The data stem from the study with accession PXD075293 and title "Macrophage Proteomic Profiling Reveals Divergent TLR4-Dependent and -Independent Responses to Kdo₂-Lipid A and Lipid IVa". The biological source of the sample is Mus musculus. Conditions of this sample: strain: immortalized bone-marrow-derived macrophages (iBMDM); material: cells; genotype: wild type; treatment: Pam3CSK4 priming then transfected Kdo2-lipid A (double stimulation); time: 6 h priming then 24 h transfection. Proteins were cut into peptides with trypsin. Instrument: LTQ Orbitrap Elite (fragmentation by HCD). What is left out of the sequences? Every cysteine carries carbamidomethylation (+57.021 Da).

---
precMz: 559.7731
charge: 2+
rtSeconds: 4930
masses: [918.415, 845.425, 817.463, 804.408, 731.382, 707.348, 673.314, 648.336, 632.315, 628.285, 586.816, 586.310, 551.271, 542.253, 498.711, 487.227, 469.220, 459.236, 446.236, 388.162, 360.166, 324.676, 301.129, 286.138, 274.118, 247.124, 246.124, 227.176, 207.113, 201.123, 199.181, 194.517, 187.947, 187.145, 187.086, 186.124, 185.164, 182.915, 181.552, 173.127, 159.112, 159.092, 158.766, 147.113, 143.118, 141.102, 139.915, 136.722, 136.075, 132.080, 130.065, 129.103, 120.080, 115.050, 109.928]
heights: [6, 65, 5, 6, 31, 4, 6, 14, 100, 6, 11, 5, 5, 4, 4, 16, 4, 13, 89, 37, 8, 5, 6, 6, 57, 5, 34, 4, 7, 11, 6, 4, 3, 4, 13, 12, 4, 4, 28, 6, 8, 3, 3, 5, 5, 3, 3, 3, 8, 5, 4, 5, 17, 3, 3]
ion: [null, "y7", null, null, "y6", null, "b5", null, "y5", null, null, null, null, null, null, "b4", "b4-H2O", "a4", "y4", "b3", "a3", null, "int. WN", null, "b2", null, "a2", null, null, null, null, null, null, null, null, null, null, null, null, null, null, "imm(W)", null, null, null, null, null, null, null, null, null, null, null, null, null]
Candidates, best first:
  SWNVWPSSR	firm, 98%
Modifications: none
Elemental formula: C51H71N15O14
Calculated mass: 1117.5305 Da
Precursor error: +1.0 ppm
Explained intensity: 64%
Residues whose order the peaks leave open: S1-W2, P6-R9